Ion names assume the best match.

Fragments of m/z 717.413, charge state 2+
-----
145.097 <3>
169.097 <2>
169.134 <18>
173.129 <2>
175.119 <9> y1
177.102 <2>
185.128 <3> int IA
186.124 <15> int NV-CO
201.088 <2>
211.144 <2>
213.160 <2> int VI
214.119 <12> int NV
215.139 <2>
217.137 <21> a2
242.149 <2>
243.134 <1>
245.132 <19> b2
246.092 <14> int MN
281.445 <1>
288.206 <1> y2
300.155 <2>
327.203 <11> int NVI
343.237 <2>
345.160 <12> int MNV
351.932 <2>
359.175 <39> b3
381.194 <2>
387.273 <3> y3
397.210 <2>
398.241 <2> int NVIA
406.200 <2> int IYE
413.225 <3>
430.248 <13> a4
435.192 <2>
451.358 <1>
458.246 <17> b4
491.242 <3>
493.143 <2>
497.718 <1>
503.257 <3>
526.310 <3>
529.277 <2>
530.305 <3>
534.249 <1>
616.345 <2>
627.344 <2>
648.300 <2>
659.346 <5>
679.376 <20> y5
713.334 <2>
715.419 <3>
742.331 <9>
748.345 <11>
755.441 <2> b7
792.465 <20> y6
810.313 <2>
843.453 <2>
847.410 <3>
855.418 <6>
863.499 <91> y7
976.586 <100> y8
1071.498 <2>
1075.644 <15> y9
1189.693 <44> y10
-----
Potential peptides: {"IMNVIAIYEVLR": "confident"}
Mods: none
Monoisotopic mass: 1432.8112 Da
Explained intensity: 80%
Measured neutral mass: 1432.811 Da
Specificity: one end was not made by the enzyme
Stretches of unproven order: I1-M2, Y8-E9

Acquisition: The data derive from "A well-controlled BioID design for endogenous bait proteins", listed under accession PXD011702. Sampled organism(s): Homo sapiens. Digestion was done with trypsin. Spectra were acquired on Q Exactive. Where isotope peaks gave a fragment's charge, it was converted to its singly charged m/z.